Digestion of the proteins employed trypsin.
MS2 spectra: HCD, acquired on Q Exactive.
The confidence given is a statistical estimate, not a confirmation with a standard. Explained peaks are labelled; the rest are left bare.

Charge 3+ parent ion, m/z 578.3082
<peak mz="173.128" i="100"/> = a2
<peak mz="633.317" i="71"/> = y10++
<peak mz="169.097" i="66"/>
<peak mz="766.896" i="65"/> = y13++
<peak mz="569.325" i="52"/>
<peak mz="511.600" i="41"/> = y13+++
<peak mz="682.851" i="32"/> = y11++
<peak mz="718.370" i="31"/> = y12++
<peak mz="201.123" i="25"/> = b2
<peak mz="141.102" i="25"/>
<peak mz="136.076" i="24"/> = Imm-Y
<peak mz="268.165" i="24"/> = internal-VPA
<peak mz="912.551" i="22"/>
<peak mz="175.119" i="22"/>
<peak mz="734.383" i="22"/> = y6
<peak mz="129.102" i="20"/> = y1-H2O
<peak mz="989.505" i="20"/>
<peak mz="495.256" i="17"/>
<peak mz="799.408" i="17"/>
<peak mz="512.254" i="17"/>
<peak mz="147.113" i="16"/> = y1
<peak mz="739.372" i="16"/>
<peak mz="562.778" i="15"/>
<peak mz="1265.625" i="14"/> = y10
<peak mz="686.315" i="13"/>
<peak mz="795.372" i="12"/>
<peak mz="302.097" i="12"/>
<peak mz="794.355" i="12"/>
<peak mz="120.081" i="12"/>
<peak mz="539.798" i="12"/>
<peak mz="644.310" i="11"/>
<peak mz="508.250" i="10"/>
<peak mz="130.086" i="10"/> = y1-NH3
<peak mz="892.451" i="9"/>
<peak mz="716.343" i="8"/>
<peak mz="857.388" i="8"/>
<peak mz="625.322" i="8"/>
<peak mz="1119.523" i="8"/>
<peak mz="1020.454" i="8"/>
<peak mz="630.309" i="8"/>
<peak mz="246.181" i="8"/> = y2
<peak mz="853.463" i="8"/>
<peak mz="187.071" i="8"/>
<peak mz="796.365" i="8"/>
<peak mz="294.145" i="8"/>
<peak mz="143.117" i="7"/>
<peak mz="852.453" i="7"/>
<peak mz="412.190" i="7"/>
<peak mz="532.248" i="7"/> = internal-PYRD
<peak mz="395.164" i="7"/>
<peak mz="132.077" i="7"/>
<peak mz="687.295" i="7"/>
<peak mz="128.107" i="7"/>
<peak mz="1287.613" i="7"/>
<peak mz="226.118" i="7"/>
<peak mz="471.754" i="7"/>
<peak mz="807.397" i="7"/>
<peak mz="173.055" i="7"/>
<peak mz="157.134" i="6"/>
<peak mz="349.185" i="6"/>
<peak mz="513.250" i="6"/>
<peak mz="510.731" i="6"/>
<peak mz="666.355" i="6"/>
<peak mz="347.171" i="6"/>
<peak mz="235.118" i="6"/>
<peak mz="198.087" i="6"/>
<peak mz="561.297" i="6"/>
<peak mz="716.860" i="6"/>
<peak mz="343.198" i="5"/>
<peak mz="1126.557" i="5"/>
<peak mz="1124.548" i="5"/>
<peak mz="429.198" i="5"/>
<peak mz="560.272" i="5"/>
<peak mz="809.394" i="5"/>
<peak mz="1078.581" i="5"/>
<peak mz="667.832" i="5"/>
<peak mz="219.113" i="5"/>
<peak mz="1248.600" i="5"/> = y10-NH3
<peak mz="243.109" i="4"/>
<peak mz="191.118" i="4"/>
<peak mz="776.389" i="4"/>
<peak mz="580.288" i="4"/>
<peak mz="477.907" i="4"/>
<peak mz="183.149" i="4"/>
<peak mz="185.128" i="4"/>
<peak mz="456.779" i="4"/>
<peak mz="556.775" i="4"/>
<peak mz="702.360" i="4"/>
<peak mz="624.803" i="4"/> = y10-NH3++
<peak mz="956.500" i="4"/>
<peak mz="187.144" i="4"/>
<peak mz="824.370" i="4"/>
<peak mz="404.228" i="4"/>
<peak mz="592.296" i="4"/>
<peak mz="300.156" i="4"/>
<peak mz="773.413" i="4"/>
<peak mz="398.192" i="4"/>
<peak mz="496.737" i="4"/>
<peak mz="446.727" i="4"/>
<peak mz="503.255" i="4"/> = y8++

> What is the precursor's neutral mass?
Mass (neutral) 1731.903 Da, computed as (m/z − 1.00728) × 3.

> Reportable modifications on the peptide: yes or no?
No reportable modification.

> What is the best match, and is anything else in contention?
{"TVPAVPYRDPNNYVK": "99%"}